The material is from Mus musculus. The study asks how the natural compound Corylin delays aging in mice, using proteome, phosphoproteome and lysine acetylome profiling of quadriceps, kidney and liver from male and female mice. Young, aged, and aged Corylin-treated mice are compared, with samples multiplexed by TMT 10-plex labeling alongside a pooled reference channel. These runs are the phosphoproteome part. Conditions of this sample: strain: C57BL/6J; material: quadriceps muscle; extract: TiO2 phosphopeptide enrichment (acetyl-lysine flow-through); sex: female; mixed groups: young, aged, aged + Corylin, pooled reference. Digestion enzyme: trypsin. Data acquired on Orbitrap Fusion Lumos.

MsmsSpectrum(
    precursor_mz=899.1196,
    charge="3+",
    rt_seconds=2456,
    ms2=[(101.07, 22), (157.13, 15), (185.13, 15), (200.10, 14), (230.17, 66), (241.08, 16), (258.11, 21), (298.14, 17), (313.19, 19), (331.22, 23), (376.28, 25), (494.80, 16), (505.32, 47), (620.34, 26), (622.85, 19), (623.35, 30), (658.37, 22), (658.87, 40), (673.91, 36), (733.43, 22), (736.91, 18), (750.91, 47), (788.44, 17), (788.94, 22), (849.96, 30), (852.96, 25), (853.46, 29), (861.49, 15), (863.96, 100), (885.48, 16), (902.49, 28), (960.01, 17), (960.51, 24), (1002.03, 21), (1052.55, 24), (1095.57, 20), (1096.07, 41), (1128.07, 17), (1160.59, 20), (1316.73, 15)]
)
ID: LAQESTM(ox)DVENDK(tmt)QQLDEK(tmt) - very strong
Mods: oxidation on M7, a TMT 6/10/11-plex tag on K13 and a TMT 6/10/11-plex tag on K19
Chemical formula: C106[13C]8H189N27[15N]2O43S
Calculated monoisotopic mass: 2694.3424 Da
Intensity explained: 45%
Bonds covered: 12 of 18
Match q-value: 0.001
Protein match: Myosin-1 (Myh1, Q5SX40)
Species: Mus musculus
Measured neutral mass: 2694.337 Da
Order not fixed by the main ion series: L1-A2, E4-M7, N11-D12, K13-Q14
Interpreted peaks: imm. Q (101.07) | a2 (157.13) | b2 (185.13) | tag ion (230.17) | b3 (313.19) | y1 (376.28) | y2 (505.32) | y3 (620.34) | y7++ (673.91) | y4 (733.43) | y9++ (788.44) | y9++ M+1 (788.94) | y10++ (852.96) | y10++ M+1 (853.46) | y5 (861.49) | y11++ (902.49) | y12++ (960.01) | y12++ M+1 (960.51)